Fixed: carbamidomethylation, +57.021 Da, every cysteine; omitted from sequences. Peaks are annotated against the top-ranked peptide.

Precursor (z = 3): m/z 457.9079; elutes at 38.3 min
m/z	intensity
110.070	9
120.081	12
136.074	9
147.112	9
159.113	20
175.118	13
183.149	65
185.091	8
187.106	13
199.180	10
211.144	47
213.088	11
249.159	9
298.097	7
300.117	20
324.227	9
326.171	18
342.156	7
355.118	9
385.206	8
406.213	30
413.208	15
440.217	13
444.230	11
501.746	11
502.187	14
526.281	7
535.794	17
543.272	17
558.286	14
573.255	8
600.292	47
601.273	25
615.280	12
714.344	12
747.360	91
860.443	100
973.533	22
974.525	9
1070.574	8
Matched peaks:
- y1, 147.112
- y3, 406.213
- y4, 543.272
- y5, 600.292
- y6, 747.360
- y7, 860.443
- y8, 973.533
- y9, 1070.574
- y9^2, 535.794
- b2, 187.106
- a2, 159.113
- int. PI-CO, 183.149
- int. DP-CO, 185.091
- int. PI, 211.144
- int. DP, 213.088
- int. HC, 298.097
- int. SDP, 300.117
- int. PII, 324.227
- int. DPI, 326.171
- int. FGH, 342.156
- int. GHC, 355.118
- int. FGHC, 502.187
- Imm-H, 110.070
- Imm-F, 120.081
Top hit: VSDPIIFGHCVK (confidence 0.99)
Calculated mass: 1370.7017 Da; Mass error: +0.2 ppm; Matched intensity: 77%; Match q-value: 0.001; Observed mass: 1370.702 Da

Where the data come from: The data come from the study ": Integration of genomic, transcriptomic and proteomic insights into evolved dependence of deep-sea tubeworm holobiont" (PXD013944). Trophosome proteins extracted, separated by SDS-PAGE, in-gel trypsin digested; LC-MS/MS on LTQ Orbitrap; Mascot search against host and symbiont databases, emPAI quantitation. Experimental condition: organism: Paraescarpia echinospica with endosymbiont; material: trophosome; setting: deep-sea cold seep. Digestion: trypsin. Source instrument: LTQ Orbitrap.